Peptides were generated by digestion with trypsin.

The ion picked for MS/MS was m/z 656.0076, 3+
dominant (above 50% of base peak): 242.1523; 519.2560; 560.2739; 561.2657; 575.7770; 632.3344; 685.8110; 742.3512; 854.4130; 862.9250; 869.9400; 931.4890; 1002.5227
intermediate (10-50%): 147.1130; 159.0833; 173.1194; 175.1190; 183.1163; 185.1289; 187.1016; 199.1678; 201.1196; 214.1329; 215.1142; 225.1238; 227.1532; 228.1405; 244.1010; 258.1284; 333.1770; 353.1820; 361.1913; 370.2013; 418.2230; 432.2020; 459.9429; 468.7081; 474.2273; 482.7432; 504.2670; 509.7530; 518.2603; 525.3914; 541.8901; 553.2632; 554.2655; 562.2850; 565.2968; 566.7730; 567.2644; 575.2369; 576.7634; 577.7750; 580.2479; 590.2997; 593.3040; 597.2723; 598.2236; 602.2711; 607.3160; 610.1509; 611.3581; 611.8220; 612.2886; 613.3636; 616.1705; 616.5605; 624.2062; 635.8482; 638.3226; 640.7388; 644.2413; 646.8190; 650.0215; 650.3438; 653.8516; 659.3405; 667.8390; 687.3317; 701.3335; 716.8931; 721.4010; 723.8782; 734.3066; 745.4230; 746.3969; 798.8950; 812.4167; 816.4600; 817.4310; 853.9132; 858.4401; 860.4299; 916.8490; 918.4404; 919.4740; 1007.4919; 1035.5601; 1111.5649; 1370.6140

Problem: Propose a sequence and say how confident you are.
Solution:
1. GAVDHLKNEADALLWGEK, 99%

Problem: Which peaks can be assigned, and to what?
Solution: 147.1130 [y1], 333.1770 [y3], 418.2230 [b8(2+)], 474.2273 [b9-NH3(2+)], 482.7432 [b9(2+)], 509.7530 [b10-NH3(2+)], 518.2603 [b10(2+)], 519.2560 [y4], 566.7730 [b11-H2O(2+)], 567.2644 [b11-NH3(2+)], 575.7770 [b11(2+)], 593.3040 [b6], 632.3344 [y5], 667.8390 [b13(2+)], 721.4010 [b7], 745.4230 [y6], 812.4167 [y14(2+)], 816.4600 [y7], 817.4310 [b15(2+)], 869.9400 [y15(2+)], 919.4740 [y16(2+)], 931.4890 [y8], 1002.5227 [y9]

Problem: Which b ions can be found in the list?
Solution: b6, b7, b8, b9, b10, b11, b13 and b15.

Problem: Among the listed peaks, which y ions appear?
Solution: y1, y3, y4, y5, y6, y7, y8, y9, y14, y15 and y16.

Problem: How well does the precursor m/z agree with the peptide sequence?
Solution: Calculated m/z 656.0058 implies an error of +2.7 ppm.

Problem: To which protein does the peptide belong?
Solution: Uncharacterized protein (TGME49_309600, A0A125YR84), residues 408 to 425.